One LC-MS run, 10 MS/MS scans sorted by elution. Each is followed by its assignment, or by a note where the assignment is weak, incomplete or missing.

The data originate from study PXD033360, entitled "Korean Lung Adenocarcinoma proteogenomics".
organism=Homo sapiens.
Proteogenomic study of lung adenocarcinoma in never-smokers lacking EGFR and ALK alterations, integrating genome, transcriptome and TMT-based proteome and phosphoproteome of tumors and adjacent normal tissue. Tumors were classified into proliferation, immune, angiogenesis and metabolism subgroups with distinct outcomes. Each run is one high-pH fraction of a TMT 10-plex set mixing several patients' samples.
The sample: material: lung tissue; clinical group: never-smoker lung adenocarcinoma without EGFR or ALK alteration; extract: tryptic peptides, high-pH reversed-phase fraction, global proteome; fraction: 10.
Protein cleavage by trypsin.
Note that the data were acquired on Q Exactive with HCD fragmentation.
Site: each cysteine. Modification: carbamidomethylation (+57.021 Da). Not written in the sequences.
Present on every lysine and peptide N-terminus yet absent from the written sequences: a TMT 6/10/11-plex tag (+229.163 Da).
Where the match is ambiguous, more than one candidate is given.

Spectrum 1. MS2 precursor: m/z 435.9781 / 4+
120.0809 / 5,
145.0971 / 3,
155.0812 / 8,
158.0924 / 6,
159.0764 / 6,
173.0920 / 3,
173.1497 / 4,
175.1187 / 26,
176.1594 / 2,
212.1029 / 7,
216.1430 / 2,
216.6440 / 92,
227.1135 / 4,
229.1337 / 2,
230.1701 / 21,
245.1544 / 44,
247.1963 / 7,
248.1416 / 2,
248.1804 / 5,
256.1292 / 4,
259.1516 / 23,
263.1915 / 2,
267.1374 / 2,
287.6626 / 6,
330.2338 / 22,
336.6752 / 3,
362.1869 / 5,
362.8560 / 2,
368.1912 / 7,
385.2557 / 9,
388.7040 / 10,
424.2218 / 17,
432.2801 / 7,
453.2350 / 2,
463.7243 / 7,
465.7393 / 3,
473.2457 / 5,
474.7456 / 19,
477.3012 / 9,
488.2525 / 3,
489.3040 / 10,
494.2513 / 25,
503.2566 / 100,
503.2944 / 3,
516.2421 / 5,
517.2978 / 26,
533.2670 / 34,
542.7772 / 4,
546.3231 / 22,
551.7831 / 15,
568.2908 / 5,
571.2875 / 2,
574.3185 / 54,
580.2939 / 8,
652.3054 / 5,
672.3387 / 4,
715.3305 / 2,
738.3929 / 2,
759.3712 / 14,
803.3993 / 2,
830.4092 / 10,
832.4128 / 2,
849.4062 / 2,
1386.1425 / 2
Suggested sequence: M(+15.99)FGGPGTASRPSSSR as its M+1 isotope
Probability: 85%
Close rivals: -
Identified fragments: y1 (175.1187) | y5 (533.2670) | y5²⁺ (267.1374) | y7²⁺ (388.7040) | y8²⁺ (424.2218) | y9²⁺ (474.7456) | y10²⁺ (503.2566) | y11²⁺ (551.7831) | y11³⁺ (368.1912) | y12²⁺ (580.2939) | y1-NH3 (158.0924) | y5-NH3 (516.2421) | y6-NH3 (672.3387) | y6-NH3²⁺ (336.6752) | y7-NH3 (759.3712) | y8-NH3 (830.4092) | y9-H2O²⁺ (465.7393) | y10-H2O²⁺ (494.2513) | y11-H2O²⁺ (542.7772) | y12-H2O²⁺ (571.2875) | b3-CH4SO (517.2978) | b4-CH4SO (574.3185) | internal TA-CO (145.0971) | internal GP (155.0812) | internal GT (159.0764) | internal TA (173.0920) | internal GGP (212.1029) | internal PGT (256.1292) | imm. F (120.0809) | cleaved tag (230.1701)

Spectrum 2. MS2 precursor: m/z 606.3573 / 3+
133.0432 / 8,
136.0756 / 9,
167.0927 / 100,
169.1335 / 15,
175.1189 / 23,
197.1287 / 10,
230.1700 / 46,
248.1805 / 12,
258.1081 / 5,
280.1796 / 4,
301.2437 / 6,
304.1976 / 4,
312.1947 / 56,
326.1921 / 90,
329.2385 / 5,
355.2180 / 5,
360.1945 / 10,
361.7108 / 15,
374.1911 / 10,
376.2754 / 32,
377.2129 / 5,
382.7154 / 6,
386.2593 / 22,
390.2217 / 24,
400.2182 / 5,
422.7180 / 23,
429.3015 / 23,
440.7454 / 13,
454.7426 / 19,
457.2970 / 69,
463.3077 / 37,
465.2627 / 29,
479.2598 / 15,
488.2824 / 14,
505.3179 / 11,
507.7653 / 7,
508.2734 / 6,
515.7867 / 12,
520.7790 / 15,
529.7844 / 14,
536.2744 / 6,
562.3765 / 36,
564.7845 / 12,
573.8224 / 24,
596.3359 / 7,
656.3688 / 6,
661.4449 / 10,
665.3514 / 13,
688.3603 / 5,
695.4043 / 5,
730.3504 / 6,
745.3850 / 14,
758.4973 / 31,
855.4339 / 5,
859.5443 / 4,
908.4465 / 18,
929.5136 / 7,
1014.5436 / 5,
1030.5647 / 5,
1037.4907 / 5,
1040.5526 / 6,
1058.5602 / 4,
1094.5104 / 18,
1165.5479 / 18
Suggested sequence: RNSCPLTPVVSK as its M+1 isotope
Probability: 99%
Close rivals: -
Identified fragments: y1 (376.2754) | y2 (463.3077) | y3 (562.3765) | y4 (661.4449) | y5 (758.4973) | y6 (859.5443) | b4²⁺ (374.1911) | b5²⁺ (422.7180) | b6²⁺ (479.2598) | b7 (1058.5602) | b7²⁺ (529.7844) | b4-NH3 (730.3504) | b7-H2O (1040.5526) | b7-H2O²⁺ (520.7790) | a7 (1030.5647) | imm. C(cam) (133.0432) | cleaved tag (230.1700)

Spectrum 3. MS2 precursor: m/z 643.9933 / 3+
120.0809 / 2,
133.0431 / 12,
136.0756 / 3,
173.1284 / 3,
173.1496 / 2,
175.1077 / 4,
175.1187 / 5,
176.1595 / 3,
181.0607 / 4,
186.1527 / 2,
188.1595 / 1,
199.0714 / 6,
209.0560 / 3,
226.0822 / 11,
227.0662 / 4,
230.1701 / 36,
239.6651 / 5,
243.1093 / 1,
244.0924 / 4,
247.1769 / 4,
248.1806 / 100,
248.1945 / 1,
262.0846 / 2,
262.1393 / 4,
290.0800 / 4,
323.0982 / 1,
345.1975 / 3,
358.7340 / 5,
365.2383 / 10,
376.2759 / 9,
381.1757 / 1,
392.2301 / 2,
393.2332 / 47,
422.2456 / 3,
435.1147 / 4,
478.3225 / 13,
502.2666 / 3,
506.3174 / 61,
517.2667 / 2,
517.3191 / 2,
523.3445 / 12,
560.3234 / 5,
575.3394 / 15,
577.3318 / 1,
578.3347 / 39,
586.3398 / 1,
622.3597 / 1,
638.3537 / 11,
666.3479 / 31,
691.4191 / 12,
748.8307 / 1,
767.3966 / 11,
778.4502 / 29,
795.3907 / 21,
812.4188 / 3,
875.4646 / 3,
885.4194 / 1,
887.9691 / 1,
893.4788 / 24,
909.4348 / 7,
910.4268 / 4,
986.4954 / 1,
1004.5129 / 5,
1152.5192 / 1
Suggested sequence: YICENQDSIS(+27.99)SK
Probability: 50%
Close rivals: YICENQDSISS(+27.99)K - 40%
Identified fragments, assuming the first: y1 (376.2759) | y3 (578.3347) | y4 (691.4191) | y5 (778.4502) | y6 (893.4788) | b1 (393.2332) | b2 (506.3174) | b3 (666.3479) | b4 (795.3907) | b5 (909.4348) | b7 (1152.5192) | y3-H2O (560.3234) | y6-H2O (875.4646) | y7-NH3 (1004.5129) | y7-H2O²⁺ (502.2666) | a1 (365.2383) | a2 (478.3225) | a3 (638.3537) | a4 (767.3966) | internal EN-H2O (226.0822) | internal NQ (243.1093) | internal EN (244.0924) | internal CE-CO (262.0846) | internal CE (290.0800) | imm. C(cam) (133.0431) | imm. Y (136.0756) | cleaved tag (230.1701)

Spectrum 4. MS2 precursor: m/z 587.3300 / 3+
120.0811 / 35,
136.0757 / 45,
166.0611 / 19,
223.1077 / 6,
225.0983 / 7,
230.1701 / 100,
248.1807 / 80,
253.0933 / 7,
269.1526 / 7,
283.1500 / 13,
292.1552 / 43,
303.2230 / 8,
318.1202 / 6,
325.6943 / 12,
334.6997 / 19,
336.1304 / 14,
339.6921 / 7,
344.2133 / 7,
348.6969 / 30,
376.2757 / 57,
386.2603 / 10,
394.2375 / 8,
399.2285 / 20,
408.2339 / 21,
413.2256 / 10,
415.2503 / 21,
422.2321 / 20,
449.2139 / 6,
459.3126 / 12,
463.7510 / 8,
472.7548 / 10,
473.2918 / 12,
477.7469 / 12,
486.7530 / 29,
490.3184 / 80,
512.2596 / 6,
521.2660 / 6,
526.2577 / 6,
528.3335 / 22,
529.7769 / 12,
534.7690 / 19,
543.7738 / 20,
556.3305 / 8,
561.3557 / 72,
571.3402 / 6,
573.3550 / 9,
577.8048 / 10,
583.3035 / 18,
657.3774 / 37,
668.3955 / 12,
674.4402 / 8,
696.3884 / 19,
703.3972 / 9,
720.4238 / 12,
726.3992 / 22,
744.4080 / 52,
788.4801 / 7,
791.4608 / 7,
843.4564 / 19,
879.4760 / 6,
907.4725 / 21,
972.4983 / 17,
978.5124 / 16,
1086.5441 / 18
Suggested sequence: HST(+27.99)IFENLANK
Probability: 50%
Close rivals: HS(+27.99)TIFENLANK - 40%
Identified fragments, assuming the first: y1 (376.2757) | y2 (490.3184) | y3 (561.3557) | y4 (674.4402) | y5 (788.4801) | b3 (583.3035) | b3²⁺ (292.1552) | b4 (696.3884) | b4²⁺ (348.6969) | b5 (843.4564) | b5²⁺ (422.2321) | b6 (972.4983) | b6²⁺ (486.7530) | b7 (1086.5441) | b7²⁺ (543.7738) | y2-NH3 (473.2918) | b3-H2O²⁺ (283.1500) | b4-H2O²⁺ (339.6921) | b5-H2O²⁺ (413.2256) | b6-H2O²⁺ (477.7469) | b7-H2O²⁺ (534.7690) | a4 (668.3955) | imm. F (120.0811) | cleaved tag (230.1701)

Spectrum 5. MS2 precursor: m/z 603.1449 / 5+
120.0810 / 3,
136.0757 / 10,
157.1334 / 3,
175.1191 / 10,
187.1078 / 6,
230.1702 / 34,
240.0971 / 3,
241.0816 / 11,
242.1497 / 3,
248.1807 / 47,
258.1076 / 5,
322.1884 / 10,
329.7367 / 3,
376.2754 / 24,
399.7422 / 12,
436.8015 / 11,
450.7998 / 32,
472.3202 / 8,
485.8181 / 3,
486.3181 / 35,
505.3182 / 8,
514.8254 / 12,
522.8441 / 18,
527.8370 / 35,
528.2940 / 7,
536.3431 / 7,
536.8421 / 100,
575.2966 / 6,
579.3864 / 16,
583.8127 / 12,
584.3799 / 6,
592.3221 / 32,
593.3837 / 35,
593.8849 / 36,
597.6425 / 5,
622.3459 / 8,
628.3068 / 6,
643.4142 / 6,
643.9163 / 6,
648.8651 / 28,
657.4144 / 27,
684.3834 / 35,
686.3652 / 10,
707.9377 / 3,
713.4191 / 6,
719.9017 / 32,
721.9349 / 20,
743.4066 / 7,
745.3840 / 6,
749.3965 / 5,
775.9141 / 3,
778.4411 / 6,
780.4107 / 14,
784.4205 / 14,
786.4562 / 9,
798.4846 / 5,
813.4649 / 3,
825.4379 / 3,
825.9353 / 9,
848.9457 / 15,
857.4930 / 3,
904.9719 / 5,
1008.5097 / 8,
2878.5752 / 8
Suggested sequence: AKLEATLQEEAAIQQEHREK as its M+2 isotope
Probability: 99%
Close rivals: -
Identified fragments: y1 (376.2754) | y2 (505.3182) | y4 (798.4846) | y4²⁺ (399.7422) | y6²⁺ (528.2940) | y7²⁺ (592.3221) | y8²⁺ (648.8651) | y9²⁺ (684.3834) | y10²⁺ (719.9017) | y11²⁺ (784.4205) | y12²⁺ (848.9457) | b2²⁺ (329.7367) | b4²⁺ (450.7998) | b5²⁺ (486.3181) | b6²⁺ (536.8421) | b7²⁺ (593.3837) | b8²⁺ (657.4144) | b9²⁺ (721.9349) | b10²⁺ (786.4562) | b12²⁺ (857.4930) | y3-H2O (643.4142) | y7-NH3²⁺ (583.8127) | y11-NH3²⁺ (775.9141) | b6-H2O²⁺ (527.8370) | b7-H2O²⁺ (584.3799) | b9-NH3²⁺ (713.4191) | b11-NH3²⁺ (813.4649) | internal QE-H2O (240.0971) | internal LQ (242.1497) | internal QE (258.1076) | cleaved tag (230.1702) | b7²⁺ iso1 (593.8849)

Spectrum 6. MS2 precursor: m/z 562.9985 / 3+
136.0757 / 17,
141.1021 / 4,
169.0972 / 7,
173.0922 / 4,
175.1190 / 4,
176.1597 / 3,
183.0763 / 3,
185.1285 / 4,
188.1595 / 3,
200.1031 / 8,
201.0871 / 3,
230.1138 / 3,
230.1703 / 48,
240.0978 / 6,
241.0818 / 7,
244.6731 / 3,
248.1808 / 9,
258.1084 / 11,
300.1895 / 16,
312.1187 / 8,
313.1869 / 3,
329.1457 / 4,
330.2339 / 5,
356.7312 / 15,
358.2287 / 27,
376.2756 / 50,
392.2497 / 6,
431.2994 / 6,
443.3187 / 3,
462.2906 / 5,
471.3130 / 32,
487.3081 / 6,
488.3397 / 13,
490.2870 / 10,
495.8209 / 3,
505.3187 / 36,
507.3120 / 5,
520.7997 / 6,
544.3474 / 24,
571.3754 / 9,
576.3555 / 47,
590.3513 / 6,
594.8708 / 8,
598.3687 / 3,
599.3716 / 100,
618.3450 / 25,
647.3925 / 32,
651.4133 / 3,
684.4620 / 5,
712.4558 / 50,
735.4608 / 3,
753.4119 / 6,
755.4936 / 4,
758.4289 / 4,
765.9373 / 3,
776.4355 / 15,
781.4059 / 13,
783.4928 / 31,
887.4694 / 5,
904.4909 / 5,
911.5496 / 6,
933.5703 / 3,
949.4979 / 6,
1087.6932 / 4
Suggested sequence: QLQLAQEAAQ(+0.98)K
Probability: 99%
Close rivals: -
Identified fragments: y1 (376.2756) | y2 (505.3187) | y3 (576.3555) | y4 (647.3925) | y5 (776.4355) | y6 (904.4909) | b1 (358.2287) | b2 (471.3130) | b3 (599.3716) | b4 (712.4558) | b5 (783.4928) | b6 (911.5496) | y2-H2O (487.3081) | y5-H2O (758.4289) | y6-NH3 (887.4694) | a1 (330.2339) | a2 (443.3187) | a3 (571.3754) | a4 (684.4620) | a5 (755.4936) | internal EA-CO (173.0922) | internal EA-H2O (183.0763) | internal LA (185.1285) | internal AQ (200.1031) | internal EA (201.0871) | internal QE-CO (230.1138) | internal QE-H2O (240.0978) | internal QE (258.1084) | internal QLA (313.1869) | internal AQE (329.1457) | cleaved tag (230.1703)

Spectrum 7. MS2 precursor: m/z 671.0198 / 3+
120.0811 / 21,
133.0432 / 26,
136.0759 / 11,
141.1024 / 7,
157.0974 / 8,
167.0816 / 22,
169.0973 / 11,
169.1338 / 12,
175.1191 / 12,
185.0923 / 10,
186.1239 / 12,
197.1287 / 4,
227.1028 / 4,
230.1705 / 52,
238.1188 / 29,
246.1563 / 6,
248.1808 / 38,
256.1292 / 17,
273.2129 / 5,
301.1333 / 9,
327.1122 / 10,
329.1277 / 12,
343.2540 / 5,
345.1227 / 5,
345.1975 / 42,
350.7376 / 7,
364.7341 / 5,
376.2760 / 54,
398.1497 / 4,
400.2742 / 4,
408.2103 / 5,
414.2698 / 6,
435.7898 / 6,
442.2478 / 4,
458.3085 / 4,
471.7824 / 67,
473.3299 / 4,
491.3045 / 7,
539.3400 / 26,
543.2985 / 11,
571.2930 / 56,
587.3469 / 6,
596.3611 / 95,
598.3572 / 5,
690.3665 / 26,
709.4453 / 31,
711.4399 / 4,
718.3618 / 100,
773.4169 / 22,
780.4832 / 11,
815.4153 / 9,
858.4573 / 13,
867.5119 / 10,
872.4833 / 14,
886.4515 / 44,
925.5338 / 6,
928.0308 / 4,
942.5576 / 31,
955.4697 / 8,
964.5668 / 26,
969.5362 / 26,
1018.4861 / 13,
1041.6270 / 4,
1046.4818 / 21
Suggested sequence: DPEFPACPSALGYK as its M+1 isotope
Probability: 99%
Close rivals: -
Identified fragments: y1 (376.2760) | y2 (539.3400) | y3 (596.3611) | y4 (709.4453) | y5 (780.4832) | y6 (867.5119) | y7 (964.5668) | b1 (345.1975) | b2 (442.2478) | b3 (571.2930) | b4 (718.3618) | b5 (815.4153) | b6 (886.4515) | b7 (1046.4818) | a3 (543.2985) | a4 (690.3665) | a6 (858.4573) | a7 (1018.4861) | internal PA-CO (141.1024) | internal PS-CO (157.0974) | internal PS-H2O (167.0816) | internal PA (169.0973) | internal PS (185.0923) | internal PE (227.1028) | internal PSA-H2O (238.1188) | internal PSA (256.1292) | internal CPS-H2O (327.1122) | internal PAC (329.1277) | internal CPS (345.1227) | imm. F (120.0811) | imm. C(cam) (133.0432) | imm. Y (136.0759) | cleaved tag (230.1705)

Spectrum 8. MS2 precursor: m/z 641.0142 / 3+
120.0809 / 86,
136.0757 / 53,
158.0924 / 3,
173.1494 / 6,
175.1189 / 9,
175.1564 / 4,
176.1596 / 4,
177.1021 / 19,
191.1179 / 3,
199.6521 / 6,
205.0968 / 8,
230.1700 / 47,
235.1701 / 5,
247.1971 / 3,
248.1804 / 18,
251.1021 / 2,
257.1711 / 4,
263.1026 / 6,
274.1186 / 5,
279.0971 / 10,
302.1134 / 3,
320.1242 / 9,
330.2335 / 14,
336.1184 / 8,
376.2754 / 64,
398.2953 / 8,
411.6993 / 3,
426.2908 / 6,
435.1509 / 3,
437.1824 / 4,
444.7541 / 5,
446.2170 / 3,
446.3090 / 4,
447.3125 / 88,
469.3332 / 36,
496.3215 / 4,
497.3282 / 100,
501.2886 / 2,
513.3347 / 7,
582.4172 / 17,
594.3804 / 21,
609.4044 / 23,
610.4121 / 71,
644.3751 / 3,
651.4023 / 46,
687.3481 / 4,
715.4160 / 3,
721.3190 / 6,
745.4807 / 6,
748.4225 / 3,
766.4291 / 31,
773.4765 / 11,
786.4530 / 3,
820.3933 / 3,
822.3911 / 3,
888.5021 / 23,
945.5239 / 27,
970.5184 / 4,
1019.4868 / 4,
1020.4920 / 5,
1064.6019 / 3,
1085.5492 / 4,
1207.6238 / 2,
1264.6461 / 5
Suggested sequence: MACEVAAGLAAMHK as its M+3 isotope
Probability: 85%
Close rivals: -
Identified fragments: y1 (376.2754) | y2 (513.3347) | y2²⁺ (257.1711) | y3 (644.3751) | y4 (715.4160) | y5 (786.4530) | b4 (721.3190) | b5 (820.3933) | b8 (1019.4868) | cleaved tag (230.1700) | b8 iso1 (1020.4920)

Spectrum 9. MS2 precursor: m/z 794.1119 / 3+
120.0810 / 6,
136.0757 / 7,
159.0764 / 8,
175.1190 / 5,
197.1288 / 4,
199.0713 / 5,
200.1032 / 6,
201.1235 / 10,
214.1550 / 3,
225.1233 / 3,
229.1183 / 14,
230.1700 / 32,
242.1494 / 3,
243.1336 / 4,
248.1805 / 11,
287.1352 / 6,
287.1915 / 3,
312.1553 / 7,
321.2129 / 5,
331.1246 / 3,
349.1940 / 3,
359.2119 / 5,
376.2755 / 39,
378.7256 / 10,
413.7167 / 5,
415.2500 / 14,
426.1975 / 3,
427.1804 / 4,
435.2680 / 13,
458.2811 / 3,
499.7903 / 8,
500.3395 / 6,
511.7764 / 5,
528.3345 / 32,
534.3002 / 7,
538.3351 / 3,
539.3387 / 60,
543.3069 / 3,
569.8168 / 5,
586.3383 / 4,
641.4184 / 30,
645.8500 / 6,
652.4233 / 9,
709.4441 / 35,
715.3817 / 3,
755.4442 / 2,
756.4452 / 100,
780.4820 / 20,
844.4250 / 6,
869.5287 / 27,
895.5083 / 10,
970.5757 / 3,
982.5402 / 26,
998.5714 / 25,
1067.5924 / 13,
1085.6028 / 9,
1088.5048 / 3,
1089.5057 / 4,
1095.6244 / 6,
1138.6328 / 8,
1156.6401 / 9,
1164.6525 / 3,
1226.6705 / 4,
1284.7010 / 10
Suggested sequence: GQIIDIESAQISDAGIYK as its M+1 isotope
Probability: 99%
Close rivals: -
Identified fragments: y1 (376.2755) | y2 (539.3387) | y3 (652.4233) | y4 (709.4441) | y5 (780.4820) | y6 (895.5083) | y7 (982.5402) | y8 (1095.6244) | b1 (287.1915) | b2 (415.2500) | b3 (528.3345) | b4 (641.4184) | b5 (756.4452) | b6 (869.5287) | b7 (998.5714) | b8 (1085.6028) | b9 (1156.6401) | b10 (1284.7010) | b8-H2O (1067.5924) | b9-H2O (1138.6328) | a3 (500.3395) | a7 (970.5757) | internal SA (159.0764) | internal AQ (200.1032) | internal IS (201.1235) | internal QI-CO (214.1550) | internal IE-H2O (225.1233) | internal ID (229.1183) | internal QI (242.1494) | internal IE (243.1336) | internal SAQ (287.1352) | internal SDAG (331.1246) | imm. Y (136.0757) | cleaved tag (230.1700)

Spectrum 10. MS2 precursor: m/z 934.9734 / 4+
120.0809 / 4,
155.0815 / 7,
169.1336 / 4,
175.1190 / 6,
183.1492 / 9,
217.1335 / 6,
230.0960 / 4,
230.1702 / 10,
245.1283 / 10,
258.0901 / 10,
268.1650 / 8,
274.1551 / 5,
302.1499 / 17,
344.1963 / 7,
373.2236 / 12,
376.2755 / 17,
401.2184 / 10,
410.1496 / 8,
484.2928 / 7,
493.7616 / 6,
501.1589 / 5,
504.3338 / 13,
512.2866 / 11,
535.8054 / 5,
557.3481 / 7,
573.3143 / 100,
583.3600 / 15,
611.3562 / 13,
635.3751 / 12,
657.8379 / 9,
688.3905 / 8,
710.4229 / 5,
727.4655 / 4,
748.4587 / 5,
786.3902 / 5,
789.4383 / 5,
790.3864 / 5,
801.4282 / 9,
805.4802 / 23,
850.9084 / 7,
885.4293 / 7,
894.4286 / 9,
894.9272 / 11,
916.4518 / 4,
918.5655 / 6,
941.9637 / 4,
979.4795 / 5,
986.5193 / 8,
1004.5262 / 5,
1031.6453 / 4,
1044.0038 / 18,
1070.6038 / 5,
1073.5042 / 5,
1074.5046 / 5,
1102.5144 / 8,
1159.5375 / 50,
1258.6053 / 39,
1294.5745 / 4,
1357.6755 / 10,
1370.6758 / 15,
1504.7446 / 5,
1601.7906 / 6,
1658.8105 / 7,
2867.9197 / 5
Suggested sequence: IRLDEVDEDQEESIGEPCCTVLLGLMQK as its M+2 isotope
Probability: 99%
Close rivals: -
Identified fragments: y1 (376.2755) | y2 (504.3338) | y3 (635.3751) | y4 (748.4587) | y5 (805.4802) | y6 (918.5655) | y7 (1031.6453) | b4 (727.4655) | b7 (1070.6038) | b7²⁺ (535.8054) | b9²⁺ (657.8379) | b11²⁺ (786.3902) | b12²⁺ (850.9084) | b13²⁺ (894.4286) | b15²⁺ (979.4795) | b16²⁺ (1044.0038) | y8-NH3²⁺ (557.3481) | b13-H2O²⁺ (885.4293) | b14-H2O²⁺ (941.9637) | b20-NH3²⁺ (1294.5745) | cleaved tag (230.1702) | b13²⁺ iso1 (894.9272)